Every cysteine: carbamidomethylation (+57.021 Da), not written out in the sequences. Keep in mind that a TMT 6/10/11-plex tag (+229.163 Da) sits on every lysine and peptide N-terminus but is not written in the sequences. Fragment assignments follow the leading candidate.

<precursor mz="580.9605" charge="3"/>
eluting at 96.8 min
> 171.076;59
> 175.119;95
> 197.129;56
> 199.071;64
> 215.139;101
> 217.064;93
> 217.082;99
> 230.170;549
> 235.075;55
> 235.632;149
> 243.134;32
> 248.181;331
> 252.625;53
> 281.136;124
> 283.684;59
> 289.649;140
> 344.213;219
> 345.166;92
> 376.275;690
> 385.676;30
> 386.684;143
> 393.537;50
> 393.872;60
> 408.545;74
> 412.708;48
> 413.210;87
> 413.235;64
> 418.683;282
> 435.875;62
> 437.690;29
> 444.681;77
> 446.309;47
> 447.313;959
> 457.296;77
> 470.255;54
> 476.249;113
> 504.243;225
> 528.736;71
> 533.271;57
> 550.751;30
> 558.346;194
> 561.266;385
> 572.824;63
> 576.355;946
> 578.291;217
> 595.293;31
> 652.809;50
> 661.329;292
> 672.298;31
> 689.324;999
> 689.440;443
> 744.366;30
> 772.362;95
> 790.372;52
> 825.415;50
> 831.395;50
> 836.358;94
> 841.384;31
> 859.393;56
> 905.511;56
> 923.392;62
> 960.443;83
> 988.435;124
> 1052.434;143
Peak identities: 689.32 [b4]; 447.31 [y2]; 576.36 [y3]; 376.28 [y1]; 230.17 [whole tag]; 689.44 [y4]; 561.27 [b3]; 661.33 [a4]; 504.24 [b2]; 344.21 [b1]; 558.35 [y3-H2O]; 1052.43 [b7]; 988.44 [b7-CH4SO]; 476.25 [a2]; 215.14 [int EI-CO]; 217.08 [int SE]; 772.36 [b5-CH4SO]; 836.36 [b5]; 217.06 [int M(+15.99)S-H2O]; 199.07 [int SE-H2O]; 923.39 [b6]; 533.27 [a3]; 859.39 [b6-CH4SO]; 905.51 [y6]; 235.08 [int M(+15.99)S]; 243.13 [int EI]; 672.30 [b4-NH3]
Candidate peptides:
- NCGQM(+15.99)SEIEAK (0.99)
Mods: oxidation on M5
Chemical formula: C65[13C]8H123N17[15N]2O25S2
Calculated monoisotopic mass: 1739.8588 Da
Mass error: +0.5 ppm
Share of listed intensity explained: 70%
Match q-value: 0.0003
Organism: Homo sapiens

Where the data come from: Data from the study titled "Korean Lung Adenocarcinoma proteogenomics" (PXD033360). Derived from Homo sapiens. The sample: material: lung tissue; clinical group: never-smoker lung adenocarcinoma without EGFR or ALK alteration; extract: tryptic peptides, high-pH reversed-phase fraction, global proteome; fraction: 20. The protein sample was treated with trypsin for digestion. MS/MS on Q Exactive, fragmentation by HCD.